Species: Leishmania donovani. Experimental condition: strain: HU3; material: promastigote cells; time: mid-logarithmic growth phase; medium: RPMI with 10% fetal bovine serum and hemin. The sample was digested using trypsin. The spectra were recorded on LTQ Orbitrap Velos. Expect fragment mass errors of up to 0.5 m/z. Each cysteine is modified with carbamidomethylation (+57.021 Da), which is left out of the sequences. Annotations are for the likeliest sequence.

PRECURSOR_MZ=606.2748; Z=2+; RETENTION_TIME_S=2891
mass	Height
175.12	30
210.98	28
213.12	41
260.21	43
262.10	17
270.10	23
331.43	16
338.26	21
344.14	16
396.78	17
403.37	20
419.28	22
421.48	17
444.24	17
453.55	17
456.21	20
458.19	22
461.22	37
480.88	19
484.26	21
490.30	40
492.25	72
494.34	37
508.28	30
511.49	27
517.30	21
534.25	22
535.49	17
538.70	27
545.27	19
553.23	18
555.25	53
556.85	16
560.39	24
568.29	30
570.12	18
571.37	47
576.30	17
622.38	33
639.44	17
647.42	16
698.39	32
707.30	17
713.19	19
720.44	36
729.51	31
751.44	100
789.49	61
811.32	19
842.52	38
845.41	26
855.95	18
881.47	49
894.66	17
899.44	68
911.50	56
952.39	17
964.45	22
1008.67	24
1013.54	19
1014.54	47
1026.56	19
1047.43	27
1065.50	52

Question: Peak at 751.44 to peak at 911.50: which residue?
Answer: The difference is 160.06, which corresponds to cysteine (C) with carbamidomethylation, residue mass 160.03.

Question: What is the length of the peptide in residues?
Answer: Number of residues: 10.

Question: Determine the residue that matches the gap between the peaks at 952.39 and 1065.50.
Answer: Observed difference: 113.11. Matching residue: leucine or isoleucine (L/I). Residue mass: 113.08.

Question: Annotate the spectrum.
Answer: {"y2": 260.21, "y4": 494.34, "y5": 622.38, "y6": 751.44, "y7": 911.50, "b4": 461.22, "b7": 881.47, "b8": 952.39, "b9": 1065.50, "b4-17": 444.24, "b9-18": 1047.43}

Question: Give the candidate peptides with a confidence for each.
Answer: GDQCEQYALK
Assignment confidence: 99%
Other possibilities: none

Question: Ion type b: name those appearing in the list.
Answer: b4, b7, b8 and b9.

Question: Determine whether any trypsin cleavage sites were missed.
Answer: Missed sites: 0.

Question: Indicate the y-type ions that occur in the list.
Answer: y2, y4, y5, y6 and y7.